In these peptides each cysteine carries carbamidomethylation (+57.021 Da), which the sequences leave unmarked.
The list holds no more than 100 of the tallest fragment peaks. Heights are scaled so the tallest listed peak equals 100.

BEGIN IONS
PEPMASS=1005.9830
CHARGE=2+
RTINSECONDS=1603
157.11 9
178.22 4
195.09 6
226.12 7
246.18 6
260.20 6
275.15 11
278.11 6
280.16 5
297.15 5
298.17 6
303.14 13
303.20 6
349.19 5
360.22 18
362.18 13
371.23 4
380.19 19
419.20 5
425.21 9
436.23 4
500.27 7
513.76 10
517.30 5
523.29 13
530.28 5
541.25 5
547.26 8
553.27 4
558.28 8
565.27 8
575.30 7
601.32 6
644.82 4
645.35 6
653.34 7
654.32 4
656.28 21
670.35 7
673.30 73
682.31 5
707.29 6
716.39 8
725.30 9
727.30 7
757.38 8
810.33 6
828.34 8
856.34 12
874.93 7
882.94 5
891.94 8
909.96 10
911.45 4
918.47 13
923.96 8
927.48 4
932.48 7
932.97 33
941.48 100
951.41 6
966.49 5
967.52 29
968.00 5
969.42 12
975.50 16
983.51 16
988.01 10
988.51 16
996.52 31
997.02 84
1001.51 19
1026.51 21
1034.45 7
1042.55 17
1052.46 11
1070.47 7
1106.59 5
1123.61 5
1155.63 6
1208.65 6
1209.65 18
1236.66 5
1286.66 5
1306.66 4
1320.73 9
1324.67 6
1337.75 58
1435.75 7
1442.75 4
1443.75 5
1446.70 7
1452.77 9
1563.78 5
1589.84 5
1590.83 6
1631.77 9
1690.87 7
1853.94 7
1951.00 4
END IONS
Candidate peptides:
1. ELHGQCMITPQAQQEIK - 99%
Elemental formula: C84H139N25O28S2
Precursor error: -7.4 ppm
Matched intensity: 20%
Backbone bonds with an ion: 10 of 16
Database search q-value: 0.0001
Protein: Aconitase (Fjoh_1951, A5FII7)
Taxon: Flavobacterium johnsoniae
Observed mass: 2009.951 Da
Peak assignments: 260.20 y2; 517.30 y4; 645.35 y5; 716.39 y6; 1042.55 y9; 1155.63 y10; 1286.66 y11; 1446.70 y12; 1631.77 y14; 380.19 b3; 565.27 b5; 725.30 b6; 856.34 b7; 969.42 b8; 1070.47 b9; 371.23 y3-H2O; 500.27 y4-NH3; 362.18 b3-H2O; 419.20 b4-H2O; 547.26 b5-H2O; 707.29 b6-H2O; 951.41 b8-H2O; 1052.46 b9-H2O; 828.34 a7; 297.15 PQA internal; 425.21 PQAQ internal; 436.23 LHGQ internal; 553.27 PQAQQ internal; 682.31 PQAQQE internal

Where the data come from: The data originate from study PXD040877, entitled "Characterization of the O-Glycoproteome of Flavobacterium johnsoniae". The sample comes from Flavobacterium johnsoniae UW101. For digestion, trypsin was used. Instrument = Orbitrap Fusion Lumos.